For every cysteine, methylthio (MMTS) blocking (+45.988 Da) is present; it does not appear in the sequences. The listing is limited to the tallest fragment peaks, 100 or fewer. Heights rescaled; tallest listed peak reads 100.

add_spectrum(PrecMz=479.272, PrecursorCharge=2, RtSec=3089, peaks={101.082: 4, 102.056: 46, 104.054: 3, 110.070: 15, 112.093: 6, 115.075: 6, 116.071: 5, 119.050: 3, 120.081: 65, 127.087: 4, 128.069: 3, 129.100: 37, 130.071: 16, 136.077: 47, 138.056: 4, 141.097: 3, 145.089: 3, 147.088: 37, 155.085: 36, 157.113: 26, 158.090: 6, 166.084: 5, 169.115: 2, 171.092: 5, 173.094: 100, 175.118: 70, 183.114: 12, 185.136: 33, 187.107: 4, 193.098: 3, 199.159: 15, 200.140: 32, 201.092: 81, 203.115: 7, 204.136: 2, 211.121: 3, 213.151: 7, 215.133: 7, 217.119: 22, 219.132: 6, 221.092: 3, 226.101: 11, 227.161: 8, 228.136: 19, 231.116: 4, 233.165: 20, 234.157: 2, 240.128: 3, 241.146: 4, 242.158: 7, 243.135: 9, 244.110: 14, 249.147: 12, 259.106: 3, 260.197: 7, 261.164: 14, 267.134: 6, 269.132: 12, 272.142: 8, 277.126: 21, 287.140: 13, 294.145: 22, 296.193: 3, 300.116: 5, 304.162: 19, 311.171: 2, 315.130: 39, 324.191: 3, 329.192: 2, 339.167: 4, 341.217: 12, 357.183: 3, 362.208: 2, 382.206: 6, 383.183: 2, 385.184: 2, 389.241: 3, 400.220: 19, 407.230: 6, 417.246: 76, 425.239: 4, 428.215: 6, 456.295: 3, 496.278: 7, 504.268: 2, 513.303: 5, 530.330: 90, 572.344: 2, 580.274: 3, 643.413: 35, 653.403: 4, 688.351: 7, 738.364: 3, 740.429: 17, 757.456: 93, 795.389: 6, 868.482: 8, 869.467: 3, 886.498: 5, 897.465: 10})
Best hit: AENLILER 99%
Modified residues: none | Share of listed intensity explained: 42% | Cleavages seen: 7 of 7 | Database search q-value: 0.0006 | Order not shown by the fragments: none
Fragment assignments:
102.056: E immonium
173.094: a2
175.118: y1
304.162: y2
315.130: b3
341.217: int NLI
400.220: y3-17
417.246: y3
428.215: b4
513.303: y4-17
530.330: y4
643.413: y5
740.429: y6-17
757.456: y6
868.482: y7-18
869.467: y7-17
886.498: y7

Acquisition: Organism: Solanum tuberosum. Conditions of this sample: material: tuber tissue. The proteins underwent trypsin digestion. Mass spectrometer: Q Exactive.